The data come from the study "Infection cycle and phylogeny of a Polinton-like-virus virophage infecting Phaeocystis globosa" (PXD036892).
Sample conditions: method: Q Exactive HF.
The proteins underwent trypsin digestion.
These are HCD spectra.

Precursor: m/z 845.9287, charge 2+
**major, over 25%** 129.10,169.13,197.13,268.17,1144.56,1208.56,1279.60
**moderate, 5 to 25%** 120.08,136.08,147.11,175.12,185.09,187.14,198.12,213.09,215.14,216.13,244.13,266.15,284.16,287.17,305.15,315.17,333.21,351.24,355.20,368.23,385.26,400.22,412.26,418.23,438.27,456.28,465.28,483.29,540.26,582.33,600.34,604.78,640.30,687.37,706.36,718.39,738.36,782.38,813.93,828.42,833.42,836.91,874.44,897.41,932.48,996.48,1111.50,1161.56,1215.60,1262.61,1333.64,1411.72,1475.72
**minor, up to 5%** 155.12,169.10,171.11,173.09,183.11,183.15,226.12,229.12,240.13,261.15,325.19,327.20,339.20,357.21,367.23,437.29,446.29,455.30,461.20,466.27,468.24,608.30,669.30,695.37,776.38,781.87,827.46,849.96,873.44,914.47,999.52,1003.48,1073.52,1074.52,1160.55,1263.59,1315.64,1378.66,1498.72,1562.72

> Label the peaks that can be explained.
175.12 = y1 +R, 540.26 = y4 +FM[+15.9949]A, 669.30 = y5 +E, 782.38 = y6 +L, 897.41 = y7 +D, 996.48 = y8 +V, 1111.50 = y9 +D, 1208.56 = y10 +P, 604.78 = y10^2, 1279.60 = y11 +A, 640.30 = y11^2, 1378.66 = y12 +V, 1475.72 = y13 +P, 738.36 = y13^2, 781.87 = y14^2 +S, 216.13 = b2 +KS, 412.26 = b4 +PV, 483.29 = b5 +A, 695.37 = b7 +PD, 718.39 = y6-64, 833.42 = y7-64, 932.48 = y8-64, 1144.56 = y10-64, 1215.60 = y11-64, 1411.72 = y13-64, 706.36 = y13-64^2, 198.12 = b2-18, 465.28 = b5-18, 466.27 = b5-17, 1498.72 = b14-18, 455.30 = a5, 813.93 = prec-64^2, 836.91 = prec-18^2, 266.15 = internal SPV-18, 268.17 = internal PVA, 284.16 = internal SPV, 355.20 = internal SPVA, 120.08 = F immonium

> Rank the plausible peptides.
KSPVAPDVDLEFM[+15.9949]AR (prob. 0.99)

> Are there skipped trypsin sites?
The sequence shows 1: after K1.